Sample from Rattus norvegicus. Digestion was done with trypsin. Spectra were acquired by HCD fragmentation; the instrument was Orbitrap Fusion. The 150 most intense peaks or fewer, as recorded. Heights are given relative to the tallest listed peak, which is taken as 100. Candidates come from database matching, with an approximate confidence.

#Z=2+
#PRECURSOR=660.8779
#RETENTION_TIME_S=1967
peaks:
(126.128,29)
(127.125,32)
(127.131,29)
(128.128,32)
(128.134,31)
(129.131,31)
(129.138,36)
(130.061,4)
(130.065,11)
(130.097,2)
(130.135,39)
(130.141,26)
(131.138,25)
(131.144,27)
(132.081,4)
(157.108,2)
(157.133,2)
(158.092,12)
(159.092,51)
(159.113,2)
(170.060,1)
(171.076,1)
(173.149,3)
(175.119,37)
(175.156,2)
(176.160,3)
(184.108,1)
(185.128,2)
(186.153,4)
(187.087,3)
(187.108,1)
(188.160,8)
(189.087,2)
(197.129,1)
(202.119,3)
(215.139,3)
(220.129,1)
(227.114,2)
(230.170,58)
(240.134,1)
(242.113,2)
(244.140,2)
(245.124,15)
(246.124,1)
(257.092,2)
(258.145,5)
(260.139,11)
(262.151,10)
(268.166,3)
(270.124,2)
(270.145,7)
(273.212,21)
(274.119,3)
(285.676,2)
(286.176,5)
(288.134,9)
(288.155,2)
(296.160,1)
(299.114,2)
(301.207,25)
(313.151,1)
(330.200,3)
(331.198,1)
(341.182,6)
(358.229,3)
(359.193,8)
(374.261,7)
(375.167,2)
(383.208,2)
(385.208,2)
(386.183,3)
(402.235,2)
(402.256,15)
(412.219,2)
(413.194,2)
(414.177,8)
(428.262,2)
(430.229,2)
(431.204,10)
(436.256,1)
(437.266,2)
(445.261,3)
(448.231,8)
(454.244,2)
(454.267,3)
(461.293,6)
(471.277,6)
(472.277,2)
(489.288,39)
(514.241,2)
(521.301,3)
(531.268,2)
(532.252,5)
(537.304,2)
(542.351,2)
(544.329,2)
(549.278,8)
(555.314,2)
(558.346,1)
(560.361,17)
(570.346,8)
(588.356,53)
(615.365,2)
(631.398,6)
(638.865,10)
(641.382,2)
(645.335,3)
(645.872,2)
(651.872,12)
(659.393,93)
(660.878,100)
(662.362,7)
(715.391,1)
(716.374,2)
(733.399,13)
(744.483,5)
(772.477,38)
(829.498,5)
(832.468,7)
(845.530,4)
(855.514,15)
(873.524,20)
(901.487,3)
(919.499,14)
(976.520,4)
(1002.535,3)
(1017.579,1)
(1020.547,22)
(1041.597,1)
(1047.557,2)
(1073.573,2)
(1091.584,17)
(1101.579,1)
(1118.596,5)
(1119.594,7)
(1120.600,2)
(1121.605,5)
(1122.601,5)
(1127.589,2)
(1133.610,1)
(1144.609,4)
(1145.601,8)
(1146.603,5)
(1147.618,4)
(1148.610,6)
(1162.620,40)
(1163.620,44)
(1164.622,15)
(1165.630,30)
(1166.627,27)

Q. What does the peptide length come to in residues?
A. The peptide has 10 residues.

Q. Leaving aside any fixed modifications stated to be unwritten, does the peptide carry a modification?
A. Yes, a TMT 6/10/11-plex tag on the N-terminus.

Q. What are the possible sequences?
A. [TMT6plex]-ATSVALTWSR (confidence 0.99)

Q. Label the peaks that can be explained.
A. reporter ion (126.128) | reporter ion (127.125) | reporter ion (127.131) | reporter ion (128.128) | reporter ion (128.134) | reporter ion (129.131) | reporter ion (129.138) | reporter ion (130.135) | reporter ion (130.141) | reporter ion (131.138) | reporter ion (131.144) | y1-H2O (157.108) | internal AL-CO (157.133) | y1-NH3 (158.092) | imm W (159.092) | internal SV-CO (159.113) | internal TS-H2O (171.076) | y1 (175.119) | internal AL (185.128) | internal SV (187.108) | internal TS (189.087) | internal LT-H2O (197.129) | internal LT (215.139) | cleaved tag (230.170) | internal SVA-H2O (240.134) | y2-H2O (244.140) | y2-NH3 (245.124) | internal WS-CO (246.124) | internal SVA (258.145) | internal TW-CO (260.139) | y2 (262.151) | internal ALT-H2O (268.166) | internal TW-H2O (270.124) | internal TSV-H2O (270.145) | a1 (273.212) | internal WS (274.119) | internal ALT (286.176) | internal TW (288.134) | internal TSV (288.155) | b1 (301.207) | internal TSVA (359.193) | a2 (374.261) | internal TWS (375.167) | b2 (402.256) | y3-NH3 (431.204) | y3 (448.231) | a3 (461.293) | b3-H2O (471.277) | b3-H2O isotope (472.277) | b3 (489.288) | y4-H2O (531.268) | y4-NH3 (532.252) | y4 (549.278) | a4 (560.361) | b4-H2O (570.346) | b4 (588.356) | b5-H2O (641.382) | y5-NH3 (645.335) | prec-H2O++ (651.872) | prec++ (660.878) | y6-H2O (715.391) | y6-NH3 (716.374) | y6 (733.399) | a6 (744.483) | b6 (772.477) | y7 (832.468) | a7 (845.530) | b7-H2O (855.514) | b7 (873.524) | y8-H2O (901.487) | y8 (919.499) | y9-H2O (1002.535) | y9 (1020.547) | b8-H2O (1041.597)

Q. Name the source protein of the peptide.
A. Contactin-1 (Cntn1, Q63198), residues 619 to 628.

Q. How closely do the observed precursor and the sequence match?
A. Error +0.9 ppm vs. calculated m/z 660.8773.